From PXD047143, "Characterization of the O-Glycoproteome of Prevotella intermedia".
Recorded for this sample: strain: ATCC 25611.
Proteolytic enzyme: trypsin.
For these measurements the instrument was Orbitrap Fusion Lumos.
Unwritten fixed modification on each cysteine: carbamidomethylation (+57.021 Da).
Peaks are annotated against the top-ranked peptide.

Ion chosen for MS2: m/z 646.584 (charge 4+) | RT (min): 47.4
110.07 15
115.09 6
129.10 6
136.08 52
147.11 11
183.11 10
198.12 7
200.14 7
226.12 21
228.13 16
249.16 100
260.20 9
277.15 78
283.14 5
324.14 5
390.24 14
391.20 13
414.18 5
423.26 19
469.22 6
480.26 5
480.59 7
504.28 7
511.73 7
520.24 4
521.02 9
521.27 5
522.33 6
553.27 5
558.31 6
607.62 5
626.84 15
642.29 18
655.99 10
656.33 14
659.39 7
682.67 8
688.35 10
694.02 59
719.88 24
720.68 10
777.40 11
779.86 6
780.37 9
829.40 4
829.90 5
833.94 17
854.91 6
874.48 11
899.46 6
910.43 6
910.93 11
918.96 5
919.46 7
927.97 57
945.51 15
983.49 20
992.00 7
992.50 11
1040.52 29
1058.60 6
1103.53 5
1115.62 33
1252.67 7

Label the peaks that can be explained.
147.11 y1 +K, 260.20 y2 +L, 423.26 y3 +Y, 522.33 y4 +V, 659.39 y5 +H, 874.48 y7 +SQ, 945.51 y8 +A, 1058.60 y9 +L, 1115.62 y10 +G, 558.31 y10++, 1252.67 y11 +H, 626.84 y11++, 719.88 y12++ +W, 480.26 y12+++, 777.40 y13++ +D, 833.94 y14++ +L, 899.46 y15++ +M, 927.97 y16++ +G, 992.00 y17++ +Q, 1040.52 y18++ +P, 694.02 y18+++, 277.15 b2 +IY, 390.24 b3 +L, 504.28 b4 +N, 129.10 y1-H2O, 918.96 y16-H2O++, 919.46 y16-NH3++, 983.49 y17-NH3++, 249.16 a2, 198.12 internal PQ-CO, 200.14 internal LN-CO, 226.12 internal PQ, 228.13 internal LN, 283.14 internal PQG, 324.14 internal WH, 391.20 internal YLN, 414.18 internal PQGM, 642.29 internal PQGMLD, 110.07 imm(H), 136.08 imm(Y), 480.59 y12+++ 13C, 992.50 y17++ 13C

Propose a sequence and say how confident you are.
IYLNPQGMLDWHGLASQHVYLK
How sure: 99%

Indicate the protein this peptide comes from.
Signal peptide peptidase SppA (sppA, A0AAJ3RRQ2), residues 151 to 172; number of other genes with the same peptide: 2.

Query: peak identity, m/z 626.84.
The ion y11++ accounts for m/z 626.84: the last 11 residues (HGLASQHVYLK), charge 2+.

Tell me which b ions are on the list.
b2, b3 and b4.

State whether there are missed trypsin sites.
None were missed.